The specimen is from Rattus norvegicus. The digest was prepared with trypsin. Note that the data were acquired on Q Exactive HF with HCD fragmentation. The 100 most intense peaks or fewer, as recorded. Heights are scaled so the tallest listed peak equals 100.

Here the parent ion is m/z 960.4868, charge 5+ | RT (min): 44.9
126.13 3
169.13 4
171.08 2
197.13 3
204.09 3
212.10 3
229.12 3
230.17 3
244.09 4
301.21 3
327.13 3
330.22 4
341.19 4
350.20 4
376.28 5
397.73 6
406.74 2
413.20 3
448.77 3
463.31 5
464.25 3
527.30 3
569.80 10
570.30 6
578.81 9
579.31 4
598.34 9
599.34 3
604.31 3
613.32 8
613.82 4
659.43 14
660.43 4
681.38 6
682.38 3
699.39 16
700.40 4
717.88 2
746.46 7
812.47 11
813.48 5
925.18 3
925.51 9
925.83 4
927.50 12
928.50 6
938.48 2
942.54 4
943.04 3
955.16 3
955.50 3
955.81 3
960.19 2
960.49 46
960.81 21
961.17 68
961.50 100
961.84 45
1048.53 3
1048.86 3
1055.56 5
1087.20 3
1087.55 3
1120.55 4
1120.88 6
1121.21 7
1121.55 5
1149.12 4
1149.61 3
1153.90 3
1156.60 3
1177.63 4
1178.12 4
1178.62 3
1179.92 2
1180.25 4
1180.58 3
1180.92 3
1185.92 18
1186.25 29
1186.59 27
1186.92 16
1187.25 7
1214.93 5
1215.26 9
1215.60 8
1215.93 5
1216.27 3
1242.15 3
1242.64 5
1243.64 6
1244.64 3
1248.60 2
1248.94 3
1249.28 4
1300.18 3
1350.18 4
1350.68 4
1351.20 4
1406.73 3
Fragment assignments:
- y1, 376.28
- y2, 463.31
- y4, 659.43
- y4^2+, 330.22
- y5, 746.46
- y13^2+, 942.54
- y17^2+, 1149.12
- y18^2+, 1177.63
- y19^2+, 1242.15
- y21^2+, 1350.18
- y22^2+, 1406.73
- y25^3+, 1048.53
- y27^3+, 1120.55
- y29^3+, 1185.92
- y30^3+, 1214.93
- y31^3+, 1248.60
- b1, 301.21
- b3, 527.30
- b4, 598.34
- b5, 699.39
- b6, 812.47
- b7, 927.50
- b8, 1055.56
- b9, 1156.60
- b10, 1243.64
- b5-H2O, 681.38
- parent^5+, 960.49
- PV-CO internal, 169.13
- PV internal, 197.13
- LD internal, 229.12
- DQ internal, 244.09
- PVTD internal, 413.20
- whole tag, 230.17
- reporter ion, 126.13
- b4 isotope, 599.34
- y4 isotope, 660.43
- b5-H2O isotope, 682.38
- b6 isotope, 813.48
- b7 isotope, 928.50
- y13^2+ isotope, 943.04
- y25^3+ isotope, 1048.86
- y27^3+ isotope, 1120.88
- y27^3+ 2nd isotope, 1121.21
- y27^3+ 3rd isotope, 1121.55
- y29^3+ isotope, 1186.25
- y29^3+ 2nd isotope, 1186.59
- y29^3+ 3rd isotope, 1186.92
- y30^3+ isotope, 1215.26
- y30^3+ 2nd isotope, 1215.60
- y30^3+ 3rd isotope, 1215.93
- y19^2+ isotope, 1242.64
- b10 isotope, 1244.64
- y31^3+ isotope, 1248.94
- y31^3+ 2nd isotope, 1249.28
- y21^2+ isotope, 1350.68
Top hit: (+229.16)-APEATLDQTSPVTDAEMLTDEGPSNDK(+229.16)GHTEENLSPVSK(+229.16)
Conf.: 0.99
PTMs: a TMT 6/10/11-plex tag on the N-terminus, a TMT 6/10/11-plex tag on K27 and a TMT 6/10/11-plex tag on K39 | Chemical formula: C194[13C]12H332N49[15N]3O76S | Calculated monoisotopic mass: 4797.3747 Da | Precursor error: +4.8 ppm | Explained intensity: 50% | Backbone bonds with an ion: 21 of 38 | Protein match: Family with sequence similarity 169, member A (Fam169a, A0A8I6G2A6) | Position in protein: 479-517 | Residues the ladder does not order: P2-E3, P11-V12, T13-D14, A15-M17, T19-D20, P23-D26, K27-L34, P36-V37